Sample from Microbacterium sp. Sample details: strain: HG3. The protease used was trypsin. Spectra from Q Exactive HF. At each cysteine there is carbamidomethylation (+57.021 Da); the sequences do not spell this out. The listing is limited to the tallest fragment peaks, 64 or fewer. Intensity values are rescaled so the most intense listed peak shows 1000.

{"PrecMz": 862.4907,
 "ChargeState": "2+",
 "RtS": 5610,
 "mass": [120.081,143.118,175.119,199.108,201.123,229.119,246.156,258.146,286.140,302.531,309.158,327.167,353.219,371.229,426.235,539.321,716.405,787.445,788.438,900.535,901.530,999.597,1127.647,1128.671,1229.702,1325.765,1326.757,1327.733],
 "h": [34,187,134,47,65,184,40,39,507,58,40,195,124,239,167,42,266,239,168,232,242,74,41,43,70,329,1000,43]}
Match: LDGIPTQVLAGALTQAR
Reliability: 99%
Modified residues: none; Molecular formula: C75H130N22O24; Theoretical neutral mass: 1722.9628 Da; Error: +2.3 ppm; Explained intensity: 54%; Bond coverage: 10 of 16
Peak assignments: 286.140 -> b3 | 1325.765 -> y13 | 716.405 -> y7 | 787.445 -> y8 | 900.535 -> y9 | 327.167 -> internal PTQ | 229.119 -> b2 | 426.235 -> internal PTQV | 175.119 -> y1 | 999.597 -> y10 | 201.123 -> a2 | 199.108 -> internal PT | 539.321 -> internal PTQVL | 1127.647 -> y11 | 246.156 -> y2 | 309.158 -> internal PTQ-H2O | 258.146 -> a3